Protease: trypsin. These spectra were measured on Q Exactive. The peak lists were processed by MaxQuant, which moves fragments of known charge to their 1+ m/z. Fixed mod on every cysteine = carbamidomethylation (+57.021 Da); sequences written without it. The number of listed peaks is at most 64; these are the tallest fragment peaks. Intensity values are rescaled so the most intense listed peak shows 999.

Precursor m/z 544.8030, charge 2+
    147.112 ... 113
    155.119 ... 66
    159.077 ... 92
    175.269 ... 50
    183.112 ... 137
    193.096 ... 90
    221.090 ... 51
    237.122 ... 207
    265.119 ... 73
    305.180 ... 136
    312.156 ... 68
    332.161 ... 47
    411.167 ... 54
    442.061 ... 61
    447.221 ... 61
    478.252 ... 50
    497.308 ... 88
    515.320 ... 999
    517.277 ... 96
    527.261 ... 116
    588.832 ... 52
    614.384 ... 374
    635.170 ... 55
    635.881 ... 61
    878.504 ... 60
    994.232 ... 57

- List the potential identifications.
  (pyro)-QVTYVPLSAK
Est. probability: 0.99

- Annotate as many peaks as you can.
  {"y1": 147.112, "SA internal": 159.077, "a2": 183.112, "b2-18": 193.096, "TY-28 internal": 237.122, "TY internal": 265.119, "y3": 305.180, "b3": 312.156, "y5-18": 497.308, "y5": 515.320, "y6": 614.384, "y8": 878.504}

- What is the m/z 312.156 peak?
  The peak at m/z 312.156 is assigned to b3, which represents the first 3 residues (QVT), charge 1+.